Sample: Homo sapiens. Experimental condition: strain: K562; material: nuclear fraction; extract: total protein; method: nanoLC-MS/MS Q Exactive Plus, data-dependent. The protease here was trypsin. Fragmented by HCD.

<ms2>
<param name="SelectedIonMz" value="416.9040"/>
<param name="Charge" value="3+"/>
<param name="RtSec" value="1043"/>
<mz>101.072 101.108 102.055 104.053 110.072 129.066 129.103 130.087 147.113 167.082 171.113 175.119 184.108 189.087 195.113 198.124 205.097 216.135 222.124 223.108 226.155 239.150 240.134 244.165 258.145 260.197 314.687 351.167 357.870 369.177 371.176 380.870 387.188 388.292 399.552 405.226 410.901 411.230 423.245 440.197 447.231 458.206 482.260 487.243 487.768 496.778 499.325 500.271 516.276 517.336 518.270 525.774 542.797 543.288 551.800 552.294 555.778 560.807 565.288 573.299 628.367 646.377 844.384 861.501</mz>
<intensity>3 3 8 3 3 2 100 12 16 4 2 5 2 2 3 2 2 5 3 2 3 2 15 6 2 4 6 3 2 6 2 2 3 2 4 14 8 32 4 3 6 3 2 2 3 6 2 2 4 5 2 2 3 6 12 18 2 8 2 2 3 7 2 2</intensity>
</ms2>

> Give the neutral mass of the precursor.
Multiplying (m/z − 1.00728) by 3 gives a neutral mass of 1247.690 Da.

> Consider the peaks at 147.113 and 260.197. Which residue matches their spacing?
The gap comes to 113.084. The residue that fits is leucine or isoleucine (L/I), residue mass 113.084.

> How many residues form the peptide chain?
Number of residues: 10.

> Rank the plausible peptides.
KQMSKEEKLK - confident

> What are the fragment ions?
101.072: imm Q
101.108: a1
102.055: imm E
104.053: imm M
129.103: y1-H2O
130.087: y1-NH3
147.113: y1
198.124: int SK-H2O
216.135: int SK
239.150: b2-H2O
240.134: b2-NH3
258.145: int KE
260.197: y2
314.687: y5-H2O^2
369.177: int KEE-H2O
371.176: b3-NH3
387.188: int KEE
388.292: y3
410.901: parent-H2O^3
411.230: parent-NH3^3
458.206: b4-NH3
487.768: y8-H2O^2
496.778: y8^2
499.325: y4-H2O
500.271: int EEKL
517.336: y4
542.797: b9-H2O^2
543.288: b9-NH3^2
551.800: b9^2
552.294: y9-NH3^2
560.807: y9^2
628.367: y5-H2O
646.377: y5
844.384: b7-NH3
861.501: y7

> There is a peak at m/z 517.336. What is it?
The peak at m/z 517.336 is the ion y4, which here means the last 4 residues (EKLK), charge 1+.

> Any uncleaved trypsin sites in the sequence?
The enzyme failed to cut after K1, K5 and K8, giving a count of 3.

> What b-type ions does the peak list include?
b9.